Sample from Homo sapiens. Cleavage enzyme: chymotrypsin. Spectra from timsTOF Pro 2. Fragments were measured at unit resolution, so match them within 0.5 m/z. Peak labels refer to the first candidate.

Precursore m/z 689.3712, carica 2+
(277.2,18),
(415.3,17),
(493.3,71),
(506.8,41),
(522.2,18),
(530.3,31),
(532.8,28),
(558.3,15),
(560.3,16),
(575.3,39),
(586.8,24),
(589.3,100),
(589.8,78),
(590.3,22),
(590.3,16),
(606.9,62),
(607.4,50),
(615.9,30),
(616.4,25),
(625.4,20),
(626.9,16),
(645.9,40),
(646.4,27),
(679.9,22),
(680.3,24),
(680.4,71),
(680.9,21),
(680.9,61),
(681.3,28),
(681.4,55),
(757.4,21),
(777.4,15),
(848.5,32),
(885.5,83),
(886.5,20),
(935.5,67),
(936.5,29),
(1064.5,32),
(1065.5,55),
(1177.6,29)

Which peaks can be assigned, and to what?
493.3 -> y4, 777.4 -> y6 +RK, 848.5 -> y7 +A, 935.5 -> y8 +S, 1064.5 -> y9 +E, 532.8 -> y9 2+, 1177.6 -> y10 +L, 589.3 -> y10 2+, 645.9 -> y11 2+ +L, 530.3 -> b5, 757.4 -> b7 +AR, 885.5 -> b8 +K, 606.9 -> b11 2+ +PTE, 277.2 -> y2-H2O, 415.3 -> a4, 680.4 -> prec-H2O 2+, 886.5 -> b8 13C, 936.5 -> y8 13C

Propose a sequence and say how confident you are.
1. SLLESARKPTEF (99%)

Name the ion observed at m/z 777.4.
At m/z 777.4: y6, corresponding to the last 6 residues (RKPTEF), charge 1+.